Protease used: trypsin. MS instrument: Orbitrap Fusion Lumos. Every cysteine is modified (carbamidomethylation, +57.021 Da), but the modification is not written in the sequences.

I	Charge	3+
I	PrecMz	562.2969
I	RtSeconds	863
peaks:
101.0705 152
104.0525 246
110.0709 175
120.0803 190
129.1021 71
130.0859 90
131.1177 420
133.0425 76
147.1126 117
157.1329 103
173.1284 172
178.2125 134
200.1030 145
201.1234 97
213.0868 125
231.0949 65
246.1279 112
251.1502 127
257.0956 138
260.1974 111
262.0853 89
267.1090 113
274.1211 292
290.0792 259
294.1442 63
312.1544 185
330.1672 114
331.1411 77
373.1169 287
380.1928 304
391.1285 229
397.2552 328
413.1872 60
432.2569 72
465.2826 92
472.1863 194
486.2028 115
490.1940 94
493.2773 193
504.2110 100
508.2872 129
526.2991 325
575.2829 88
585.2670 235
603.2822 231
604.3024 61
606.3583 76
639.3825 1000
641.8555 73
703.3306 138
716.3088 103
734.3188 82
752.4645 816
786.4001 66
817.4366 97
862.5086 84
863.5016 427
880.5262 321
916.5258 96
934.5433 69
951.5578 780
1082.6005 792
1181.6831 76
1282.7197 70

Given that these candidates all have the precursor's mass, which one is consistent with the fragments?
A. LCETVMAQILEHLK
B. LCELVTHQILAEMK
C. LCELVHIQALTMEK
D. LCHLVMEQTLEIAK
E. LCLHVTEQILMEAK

Answer: A, LCETVMAQILEHLK. b and y ions matched to peaks: 17 for A, 5 for B, 5 for C, 3 for D and 3 for E.

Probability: 0.99
Identified fragments:
- y1+, 147.1126
- y2+, 260.1974
- y3+, 397.2552
- y4+, 526.2991
- y5+, 639.3825
- y6+, 752.4645
- y7+, 880.5262
- y8+, 951.5578
- y9+, 1082.6005
- y10+, 1181.6831
- y11+, 1282.7197
- y11++, 641.8555
- y13++, 786.4001
- b2+, 274.1211
- b4+, 504.2110
- b5+, 603.2822
- b6+, 734.3188
- y1-H2O+, 129.1021
- y1-NH3+, 130.0859
- y4-H2O+, 508.2872
- y7-H2O+, 862.5086
- y7-NH3+, 863.5016
- y7-NH3++, 432.2569
- y8-NH3+, 934.5433
- b4-H2O+, 486.2028
- b5-H2O+, 585.2670
- b6-H2O+, 716.3088
- a2+, 246.1279
- a5+, 575.2829
- internal TV-CO, 173.1284
- internal AQ, 200.1030
- internal TV, 201.1234
- internal ET-H2O, 213.0868
- internal ET, 231.0949
- internal HL, 251.1502
- internal CE-CO, 262.0853
- internal EH, 267.1090
- internal CE, 290.0792
- internal ETV-H2O, 312.1544
- internal ETV, 330.1672
- internal MAQ, 331.1411
- internal CET-H2O, 373.1169
- internal LEH, 380.1928
- internal CET, 391.1285
- internal CETV, 490.1940
- internal ILEH, 493.2773
- Q immonium, 101.0705
- M immonium, 104.0525
- H immonium, 110.0709
- C(cam) immonium, 133.0425